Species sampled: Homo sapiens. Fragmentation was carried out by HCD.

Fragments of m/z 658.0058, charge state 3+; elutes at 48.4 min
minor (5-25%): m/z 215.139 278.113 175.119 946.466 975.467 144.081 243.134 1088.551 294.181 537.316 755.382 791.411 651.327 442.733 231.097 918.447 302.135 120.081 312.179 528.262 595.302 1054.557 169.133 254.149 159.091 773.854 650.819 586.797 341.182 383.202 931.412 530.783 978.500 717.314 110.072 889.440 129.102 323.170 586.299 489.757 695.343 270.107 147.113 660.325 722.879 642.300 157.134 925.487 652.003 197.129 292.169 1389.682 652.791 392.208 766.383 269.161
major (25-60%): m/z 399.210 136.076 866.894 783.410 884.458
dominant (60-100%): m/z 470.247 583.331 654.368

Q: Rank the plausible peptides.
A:
1. YNLHNLYGLTEAIASHR - 0.99

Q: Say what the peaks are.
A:
110.072 → immonium H
136.076 → immonium Y
175.119 → y1
197.129 → internal-LT-H2O
215.139 → internal-LT
231.097 → internal-TE
278.113 → b2
292.169 → y5²⁺
302.135 → internal-TEA
312.179 → y2
383.202 → y7-H2O²⁺
392.208 → y7²⁺
399.210 → y3
442.733 → y8²⁺
470.247 → y4
528.262 → b4
583.331 → y5
586.299 → b10-H2O²⁺
586.797 → b10-H2O²⁺+i
595.302 → b10²⁺
642.300 → b5
650.819 → b11-H2O²⁺
652.003 → precursor-H2O³⁺
654.368 → y6
695.343 → b12²⁺
722.879 → y13²⁺
755.382 → b6
766.383 → y7-NH3
783.410 → y7
791.411 → y14²⁺
884.458 → y8
918.447 → b7
975.467 → b8
1054.557 → y10
1088.551 → b9
1389.682 → b12

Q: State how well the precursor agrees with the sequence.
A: Computed m/z 658.0060, giving -0.3 ppm error.

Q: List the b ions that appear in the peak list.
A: b2, b4, b5, b6, b7, b8, b9, b10 and b12.

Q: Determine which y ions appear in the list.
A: y1, y2, y3, y4, y5, y6, y7, y8, y10, y13 and y14.